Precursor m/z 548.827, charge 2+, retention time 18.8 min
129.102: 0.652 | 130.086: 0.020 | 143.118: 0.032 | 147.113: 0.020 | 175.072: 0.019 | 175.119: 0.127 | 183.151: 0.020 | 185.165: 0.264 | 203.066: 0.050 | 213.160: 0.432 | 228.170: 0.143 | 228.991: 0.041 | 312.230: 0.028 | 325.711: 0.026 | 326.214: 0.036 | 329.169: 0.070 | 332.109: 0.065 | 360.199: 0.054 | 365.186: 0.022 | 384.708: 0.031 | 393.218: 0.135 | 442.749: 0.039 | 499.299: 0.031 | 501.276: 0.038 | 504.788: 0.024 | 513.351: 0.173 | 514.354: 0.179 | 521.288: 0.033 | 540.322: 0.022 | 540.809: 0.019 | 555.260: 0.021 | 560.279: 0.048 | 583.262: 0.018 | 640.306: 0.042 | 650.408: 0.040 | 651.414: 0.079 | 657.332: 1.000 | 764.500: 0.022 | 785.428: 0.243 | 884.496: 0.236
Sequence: VIVKPAEGQR 0.99
PTMs: none
Elemental formula: C48H85N15O14
Calculated monoisotopic mass: 1095.6400 Da
Backbone bonds with an ion: 7 of 9
Neutral mass: 1095.639 Da
Order not shown by the fragments: A6-E7, G8-Q9
Assigned peaks: {"y1 +R": 175.119, "y3 +GQ": 360.199, "y5 +AE": 560.279, "y6 +P": 657.332, "y6++": 329.169, "y7 +K": 785.428, "y7++": 393.218, "y8 +V": 884.496, "y8++": 442.749, "y9++ +I": 499.299, "b2 +VI": 213.160, "b3 +V": 312.230, "y6-NH3": 640.306, "y7-NH3++": 384.708, "a2": 185.165, "int VK": 228.170}

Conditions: Recorded for this sample: organism: Metallosphaera javensis; material: whole cells; treatment: none (host monoculture). The proteins underwent trypsin digestion. Fragmentation: HCD; instrument: Orbitrap Exploris 480.